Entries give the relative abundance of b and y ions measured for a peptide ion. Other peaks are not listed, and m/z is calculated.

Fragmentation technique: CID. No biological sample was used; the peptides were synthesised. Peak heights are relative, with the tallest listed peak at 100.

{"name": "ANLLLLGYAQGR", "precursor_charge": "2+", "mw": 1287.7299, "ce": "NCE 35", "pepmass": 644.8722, "peaks": [[186.087, 0.7, "b(2)"], [232.140, 13.7, "y(2)"], [299.171, 10.9, "b(3)"], [326.164, 0.6, "y(6)²⁺"], [360.199, 26.8, "y(3)"], [412.255, 12.6, "b(4)"], [431.236, 38.8, "y(4)"], [439.248, 0.6, "y(8)²⁺"], [525.340, 31.9, "b(5)"], [552.332, 7.8, "y(10)²⁺"], [594.299, 39.8, "y(5)"], [609.354, 1.2, "y(11)²⁺"], [638.424, 13.9, "b(6)"], [651.321, 100.0, "y(6)"], [695.445, 20.2, "b(7)"], [764.405, 58.0, "y(7)"], [858.508, 23.5, "b(8)"], [877.489, 35.3, "y(8)"], [929.545, 21.0, "b(9)"], [990.573, 10.6, "y(9)"], [1057.604, 23.3, "b(10)"], [1103.657, 2.0, "y(10)"], [1114.625, 5.0, "b(11)"]]}

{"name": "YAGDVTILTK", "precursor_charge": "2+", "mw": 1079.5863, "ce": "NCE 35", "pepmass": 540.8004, "peaks": [[235.108, 24.5, "b(2)"], [248.160, 3.0, "y(2)"], [292.129, 2.4, "b(3)"], [361.245, 5.1, "y(3)"], [395.239, 0.1, "y(7)²⁺"], [407.156, 9.1, "b(4)"], [423.750, 0.3, "y(8)²⁺"], [459.269, 0.4, "y(9)²⁺"], [474.329, 3.1, "y(4)"], [506.225, 7.5, "b(5)"], [575.376, 19.0, "y(5)"], [607.272, 1.4, "b(6)"], [674.445, 14.3, "y(6)"], [720.356, 2.0, "b(7)"], [789.472, 4.8, "y(7)"], [833.440, 2.9, "b(8)"], [846.493, 100.0, "y(8)"], [917.530, 9.9, "y(9)"], [934.488, 1.3, "b(9)"]]}

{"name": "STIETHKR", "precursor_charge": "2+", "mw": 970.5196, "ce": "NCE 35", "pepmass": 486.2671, "peaks": [[175.119, 37.0, "y(1)"], [189.087, 7.3, "b(2)"], [271.164, 3.2, "y(4)²⁺"], [302.171, 5.2, "b(3)"], [303.214, 16.5, "y(2)"], [335.164, 1.2, "b(6)²⁺"], [335.685, 7.3, "y(5)²⁺"], [392.227, 100.0, "y(6)²⁺"], [399.211, 4.0, "b(7)²⁺"], [431.214, 12.4, "b(4)"], [440.273, 43.4, "y(3)"], [442.751, 33.7, "y(7)²⁺"], [532.261, 3.0, "b(5)"], [541.320, 54.6, "y(4)"], [669.320, 9.6, "b(6)"], [670.363, 73.2, "y(5)"], [783.447, 31.2, "y(6)"], [797.415, 37.1, "b(7)"], [884.495, 15.6, "y(7)"]]}

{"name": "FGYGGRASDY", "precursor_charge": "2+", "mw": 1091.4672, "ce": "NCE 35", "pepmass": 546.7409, "peaks": [[182.081, 9.3, "y(1)"], [205.097, 14.0, "b(2)"], [297.108, 13.8, "y(2)"], [306.143, 0.2, "y(5)²⁺"], [355.174, 0.5, "b(7)²⁺"], [363.164, 0.5, "y(7)²⁺"], [368.160, 17.6, "b(3)"], [384.140, 2.8, "y(3)"], [398.690, 2.0, "b(8)²⁺"], [425.182, 6.4, "b(4)"], [444.696, 91.6, "y(8)²⁺"], [455.177, 5.0, "y(4)"], [456.204, 53.4, "b(9)²⁺"], [473.207, 8.4, "y(9)²⁺"], [482.203, 1.2, "b(5)"], [611.278, 4.0, "y(5)"], [638.305, 9.1, "b(6)"], [668.300, 27.1, "y(6)"], [709.342, 8.3, "b(7)"], [725.321, 100.0, "y(7)"], [796.374, 19.2, "b(8)"], [888.385, 41.2, "y(8)"], [911.401, 20.7, "b(9)"], [945.406, 21.5, "y(9)"]]}